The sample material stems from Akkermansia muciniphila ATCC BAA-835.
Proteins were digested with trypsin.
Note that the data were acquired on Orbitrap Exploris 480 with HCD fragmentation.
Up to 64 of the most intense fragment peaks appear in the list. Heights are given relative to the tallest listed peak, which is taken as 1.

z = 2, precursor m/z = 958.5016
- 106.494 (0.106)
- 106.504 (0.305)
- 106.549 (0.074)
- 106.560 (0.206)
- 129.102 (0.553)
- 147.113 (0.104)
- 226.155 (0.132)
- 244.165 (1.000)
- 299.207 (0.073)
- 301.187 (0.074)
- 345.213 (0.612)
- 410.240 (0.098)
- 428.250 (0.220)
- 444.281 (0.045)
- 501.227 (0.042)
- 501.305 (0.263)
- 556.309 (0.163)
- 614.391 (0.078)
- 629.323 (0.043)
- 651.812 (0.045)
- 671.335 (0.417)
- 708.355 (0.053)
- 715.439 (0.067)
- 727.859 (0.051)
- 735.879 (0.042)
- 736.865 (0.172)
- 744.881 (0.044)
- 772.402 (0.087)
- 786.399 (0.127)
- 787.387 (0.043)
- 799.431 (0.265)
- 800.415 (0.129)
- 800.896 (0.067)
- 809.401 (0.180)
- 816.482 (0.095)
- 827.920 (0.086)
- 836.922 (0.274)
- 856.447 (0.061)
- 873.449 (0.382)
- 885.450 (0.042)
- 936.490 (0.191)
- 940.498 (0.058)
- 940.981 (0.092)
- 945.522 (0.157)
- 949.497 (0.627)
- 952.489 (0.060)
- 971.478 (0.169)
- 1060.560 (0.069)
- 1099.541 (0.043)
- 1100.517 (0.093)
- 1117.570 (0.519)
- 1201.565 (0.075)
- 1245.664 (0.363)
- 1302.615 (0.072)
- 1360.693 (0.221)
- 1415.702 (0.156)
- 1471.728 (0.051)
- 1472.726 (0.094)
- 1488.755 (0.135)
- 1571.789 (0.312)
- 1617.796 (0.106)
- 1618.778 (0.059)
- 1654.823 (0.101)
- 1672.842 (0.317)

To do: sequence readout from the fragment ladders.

Precursor neutral mass is 1914.989 Da (m/z 958.5016, charge state 2+).

For the y series, read from the C-terminus and start from water plus a proton (19.018):
y1 147.113: +128.095 = K
y2 244.165: +97.052 = P
y3 345.213: +101.048 = T
y4 444.281: +99.068 = V
y5 501.305: +57.024 = G
y6 614.391: +113.086 = L/I
y7 715.439: +101.048 = T
y8 816.482: +101.043 = T
y9 945.522: +129.040 = E
y10 1060.560: +115.038 = D
y11 1117.570: +57.010 = G
y12 1245.664: +128.094 = K
y13 1360.693: +115.029 = D
y14 1488.755: +128.062 = Q
y15 1617.796: +129.041 = E
Whole peptide (MH+) minus the last y ion: 298.20 = residues not identified by this step

Reading the b ions from the N-terminus, with a proton (1.007) as the start:
b(n) 299.207: +298.200 = residues not identified by this step
b(n) 428.250: +129.043 = E
b(n) 556.309: +128.059 = Q
b(n) 671.335: +115.026 = D
b(n) 799.431: +128.096 = K
b(n) 856.447: +57.016 = G
b(n) 971.478: +115.031 = D
b(n) 1100.517: +129.039 = E
b(n) 1201.565: +101.048 = T
b(n) 1302.615: +101.050 = T
b(n) 1415.702: +113.087 = L/I
b(n) 1472.726: +57.024 = G
b(n) 1571.789: +99.063 = V
b(n) 1672.842: +101.053 = T
MH+ less water exceeds the last b ion by 225.14, corresponding to a gap that fits K + P (order open)

That gives {298.200}EQDKGDETTLGVTPK; these steps do not settle the rest. L is written for L/I.

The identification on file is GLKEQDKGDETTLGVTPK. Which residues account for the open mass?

- GLK: calculated 298.200, observed 298.200
Whole peptide: calculated 1914.990 Da, measured 1914.989.

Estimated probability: 99%
Fragment annotation:
y2 244.17
prec-H2O^2+ 949.50
y3 345.21
y1-H2O 129.10
y11 1117.57
b6 671.34
y16^2+ 873.45
y12 1245.66
b16 1672.84
b15 1571.79
b16^2+ 836.92
b7 799.43
y5 501.31
y13 1360.69
b4 428.25
y15^2+ 809.40
b14^2+ 736.87
b9 971.48
b5 556.31
y9 945.52
b13 1415.70
y14 1488.76
y2-H2O 226.16
b15^2+ 786.40
y15 1617.80
y1 147.11
b16-H2O 1654.82
b4-H2O 410.24
y8 816.48
b14 1472.73
b10 1100.52
b16-H2O^2+ 827.92
y6 614.39
b11 1201.57
b3 299.21
b12 1302.62
y10 1060.56
y7 715.44
y15-NH3^2+ 800.90
b8 856.45
b13^2+ 708.36
y14-NH3 1471.73
b14-H2O^2+ 727.86
y4 444.28
b12^2+ 651.81
y14^2+ 744.88
internal KEQD 501.23
y14-H2O^2+ 735.88
b17^2+ 885.45